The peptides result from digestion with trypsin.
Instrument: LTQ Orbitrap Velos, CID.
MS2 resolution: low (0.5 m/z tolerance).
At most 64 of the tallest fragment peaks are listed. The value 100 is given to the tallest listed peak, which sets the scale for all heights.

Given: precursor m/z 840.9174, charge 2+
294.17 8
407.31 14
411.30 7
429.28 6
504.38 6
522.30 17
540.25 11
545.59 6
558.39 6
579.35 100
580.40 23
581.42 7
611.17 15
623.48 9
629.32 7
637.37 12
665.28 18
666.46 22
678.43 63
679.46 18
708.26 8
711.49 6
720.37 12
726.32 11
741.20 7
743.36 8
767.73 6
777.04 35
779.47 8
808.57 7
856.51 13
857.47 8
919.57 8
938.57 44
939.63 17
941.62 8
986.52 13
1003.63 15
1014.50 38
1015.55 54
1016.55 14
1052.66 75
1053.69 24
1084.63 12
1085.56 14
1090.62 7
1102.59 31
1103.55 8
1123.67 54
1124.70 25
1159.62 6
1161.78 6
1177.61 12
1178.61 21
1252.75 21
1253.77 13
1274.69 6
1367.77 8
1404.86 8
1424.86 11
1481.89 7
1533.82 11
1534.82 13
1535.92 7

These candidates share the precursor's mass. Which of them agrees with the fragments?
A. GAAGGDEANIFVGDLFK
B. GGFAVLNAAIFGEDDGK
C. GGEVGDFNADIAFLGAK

Option A, GAAGGDEANIFVGDLFK. Ion types: b and y; matched: 24 for A, 3 for B and 1 for C.

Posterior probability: 99%
Peak labels:
ion	m/z
y5	579.35
y9	1052.66
y6	678.43
y10	1123.67
y8	938.57
y15++	777.04
b12	1102.59
y10 isotope	1124.70
y9 isotope	1053.69
y5 isotope	580.40
y11	1252.75
y6 isotope	679.46
y8 isotope	939.63
y4	522.30
b11	1003.63
b12-NH3	1085.56
y3	407.31
b10	856.51
b11-NH3	986.52
y11 isotope	1253.77
b16 or y15-H2O	1534.82
b12-H2O	1084.63
y13	1424.86
b9-NH3	726.32
b7-H2O	540.25
b9	743.36
b12 isotope	1103.55
y12	1367.77
y2	294.17
b10 isotope	857.47
y14	1481.89
b6-H2O	411.30
b8	629.32
y7-NH3	808.57
b14	1274.69
b7	558.39
y4-H2O	504.38
b13	1159.62
b6	429.28